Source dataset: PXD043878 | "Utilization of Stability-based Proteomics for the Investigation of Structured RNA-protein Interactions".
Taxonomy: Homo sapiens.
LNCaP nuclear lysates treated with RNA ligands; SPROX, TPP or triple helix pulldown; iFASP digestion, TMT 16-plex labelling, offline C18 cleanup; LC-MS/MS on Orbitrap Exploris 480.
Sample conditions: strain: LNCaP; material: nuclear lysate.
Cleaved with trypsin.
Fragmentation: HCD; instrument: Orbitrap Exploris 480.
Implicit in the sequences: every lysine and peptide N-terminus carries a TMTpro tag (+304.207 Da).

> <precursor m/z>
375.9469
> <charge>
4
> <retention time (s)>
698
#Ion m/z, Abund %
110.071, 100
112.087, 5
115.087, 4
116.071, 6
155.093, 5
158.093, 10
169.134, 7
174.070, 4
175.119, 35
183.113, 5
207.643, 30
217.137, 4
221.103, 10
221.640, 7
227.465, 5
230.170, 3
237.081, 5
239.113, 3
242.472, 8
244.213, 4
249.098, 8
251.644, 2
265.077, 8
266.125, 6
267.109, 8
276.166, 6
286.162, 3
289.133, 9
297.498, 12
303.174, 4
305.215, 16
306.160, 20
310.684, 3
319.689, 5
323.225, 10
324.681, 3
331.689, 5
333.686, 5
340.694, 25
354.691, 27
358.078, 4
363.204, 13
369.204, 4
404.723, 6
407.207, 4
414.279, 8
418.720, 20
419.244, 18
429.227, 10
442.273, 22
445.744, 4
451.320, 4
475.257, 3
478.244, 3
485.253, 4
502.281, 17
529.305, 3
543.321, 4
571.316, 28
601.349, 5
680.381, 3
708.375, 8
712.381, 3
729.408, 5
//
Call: HEHQVM(ox)LMR [almost certain, 99%]
Elemental formula: C57[13C]7H106N18[15N]2O17S2; Monoisotopic mass: 1499.7662 Da; Mass error: -5.1 ppm; Cleavages seen: 7 of 8; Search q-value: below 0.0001; Protein: Non-POU domain-containing octamer-binding protein (NONO, Q15233); Protein positions: 305-313; Taxon: Homo sapiens
What each peak is: 175.119 -> y1, 306.160 -> y2, 419.244 -> y3, 442.273 -> b1, 221.640 -> b1++, 571.316 -> b2, 286.162 -> b2++, 708.375 -> b3, 354.691 -> b3++, 418.720 -> b4++, 158.093 -> y1-NH3, 289.133 -> y2-NH3, 502.281 -> y4-CH4SO, 601.349 -> y5-CH4SO, 729.408 -> y6-CH4SO, 414.279 -> a1, 543.321 -> a2, 680.381 -> a3, 239.113 -> internal-EH-CO, 249.098 -> internal-EH-H2O, 266.125 -> internal-HQ, 267.109 -> internal-EH, 110.071 -> imm H, 112.087 -> imm R-NH3, 305.215 -> intact tag